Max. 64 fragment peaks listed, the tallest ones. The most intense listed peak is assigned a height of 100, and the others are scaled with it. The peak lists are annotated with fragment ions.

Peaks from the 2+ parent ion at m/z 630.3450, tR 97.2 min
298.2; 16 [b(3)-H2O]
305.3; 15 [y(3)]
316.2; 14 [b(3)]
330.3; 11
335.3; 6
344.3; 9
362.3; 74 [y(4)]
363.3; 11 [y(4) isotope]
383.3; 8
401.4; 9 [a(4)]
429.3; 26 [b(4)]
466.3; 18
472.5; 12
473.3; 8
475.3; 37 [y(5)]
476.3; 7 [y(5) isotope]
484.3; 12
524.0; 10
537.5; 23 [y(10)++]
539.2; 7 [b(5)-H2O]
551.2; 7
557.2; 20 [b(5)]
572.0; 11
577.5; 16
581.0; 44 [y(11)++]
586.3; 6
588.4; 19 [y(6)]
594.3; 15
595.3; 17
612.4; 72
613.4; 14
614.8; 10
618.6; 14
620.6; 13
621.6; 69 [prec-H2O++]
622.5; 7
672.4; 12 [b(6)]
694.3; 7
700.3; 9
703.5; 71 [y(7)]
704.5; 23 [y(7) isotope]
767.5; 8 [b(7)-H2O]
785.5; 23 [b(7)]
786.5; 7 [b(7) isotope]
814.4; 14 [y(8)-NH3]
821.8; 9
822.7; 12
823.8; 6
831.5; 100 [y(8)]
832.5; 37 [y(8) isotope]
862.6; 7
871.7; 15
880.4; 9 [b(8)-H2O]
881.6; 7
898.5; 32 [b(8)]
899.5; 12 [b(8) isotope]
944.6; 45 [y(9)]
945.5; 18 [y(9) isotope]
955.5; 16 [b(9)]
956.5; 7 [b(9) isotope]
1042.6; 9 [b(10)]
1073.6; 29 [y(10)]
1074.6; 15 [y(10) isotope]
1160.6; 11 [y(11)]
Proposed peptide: VSELQDLIGSAK, 99%
Elemental formula: C54H94N14O20
Theoretical neutral mass: 1258.6769 Da
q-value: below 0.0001

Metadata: Taxonomy: Magallana gigas. The sample: material: gill mitochondria; extract: phosphoprotein-enriched mitochondrial proteins. The peptides come from proteins digested with trypsin. Spectra were acquired by CID fragmentation. The fragment scans are low resolution (about ±0.5 m/z).